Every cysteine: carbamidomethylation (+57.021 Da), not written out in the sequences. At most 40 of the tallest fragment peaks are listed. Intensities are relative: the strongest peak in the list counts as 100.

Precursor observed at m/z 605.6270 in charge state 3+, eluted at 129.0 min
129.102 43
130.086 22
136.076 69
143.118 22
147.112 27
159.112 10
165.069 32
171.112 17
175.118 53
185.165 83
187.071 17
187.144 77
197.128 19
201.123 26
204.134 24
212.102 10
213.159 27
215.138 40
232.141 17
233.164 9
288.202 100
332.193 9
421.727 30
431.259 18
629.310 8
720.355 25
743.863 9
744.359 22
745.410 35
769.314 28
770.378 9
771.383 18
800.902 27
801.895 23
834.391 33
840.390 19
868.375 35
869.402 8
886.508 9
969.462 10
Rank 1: M(ox)QDAITAVINSSDVQGK + a sodium ion in place of a proton (+21.982 Da) (site open)
Match probability: 90%
Neutral mass: 1813.859 Da
Peak annotations: 147.11 (y1+) | 204.13 (y2+) | 332.19 (y3+) | 431.26 (y4+) | 720.36 (y7+) | 834.39 (y8+) | 770.38 (y15++) | 769.31 (b7+) | 868.38 (b8+) | 129.10 (y1-H2O+) | 130.09 (y1-NH3+) | 212.10 (b2-CH4SO+) | 840.39 (a8+)

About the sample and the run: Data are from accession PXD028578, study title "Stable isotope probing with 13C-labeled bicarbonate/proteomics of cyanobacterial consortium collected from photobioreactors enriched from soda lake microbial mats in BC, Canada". Sample conditions: organism: cyanobacterial consortium (Candidatus Phormidium alkaliphilum with heterotrophic bacteria); material: cell pellet; treatment: 13C-bicarbonate (2% 13C); setting: stirred photobioreactor, 16:8 h light:dark. Proteins were proteolysed with trypsin. Instrument: Q Exactive; fragmentation: HCD.